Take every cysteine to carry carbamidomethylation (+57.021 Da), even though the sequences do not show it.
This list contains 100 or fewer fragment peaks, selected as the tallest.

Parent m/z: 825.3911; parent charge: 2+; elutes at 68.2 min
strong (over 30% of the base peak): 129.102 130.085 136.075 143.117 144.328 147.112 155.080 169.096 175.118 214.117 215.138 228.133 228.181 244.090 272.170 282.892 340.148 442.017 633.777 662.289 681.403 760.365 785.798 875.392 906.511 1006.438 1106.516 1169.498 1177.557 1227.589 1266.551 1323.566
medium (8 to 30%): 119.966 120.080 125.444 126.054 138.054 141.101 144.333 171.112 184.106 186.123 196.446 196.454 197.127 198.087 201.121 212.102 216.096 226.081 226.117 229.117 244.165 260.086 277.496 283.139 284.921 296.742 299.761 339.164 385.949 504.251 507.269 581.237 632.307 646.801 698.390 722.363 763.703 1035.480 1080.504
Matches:
1) VNLGPYMDQQGGTNR (99%)
Mods: none
Calculated monoisotopic mass: 1648.7628 Da
Error: +3.0 ppm
Backbone bonds with an ion: 10 of 14
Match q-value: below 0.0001
Protein: Rho GTPase-activating protein 35 (ARHGAP35, A0A671W3B9)
Protein's organism: Sparus aurata
Neutral mass: 1648.768 Da
Order taken from the database: V1-N2, G11-N14
Assignments:
  136.075 Imm-Y
  175.118 y1
  186.123 a2
  198.087 int GGT-H2O
  214.117 b2
  216.096 int GGT
  504.251 y5
  632.307 y6
  633.777 y11++
  662.289 y12++
  760.365 y7
  875.392 y8
  1006.438 y9
  1169.498 y10
  1266.551 y11
  1323.566 y12

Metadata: The sample was sourced from Sparus aurata. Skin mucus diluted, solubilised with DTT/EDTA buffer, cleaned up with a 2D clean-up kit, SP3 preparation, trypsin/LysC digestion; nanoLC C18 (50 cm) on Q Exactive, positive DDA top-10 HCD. Sample conditions: material: skin mucus; treatment: hypoxia. Digested with trypsin. For these measurements the instrument was Q Exactive.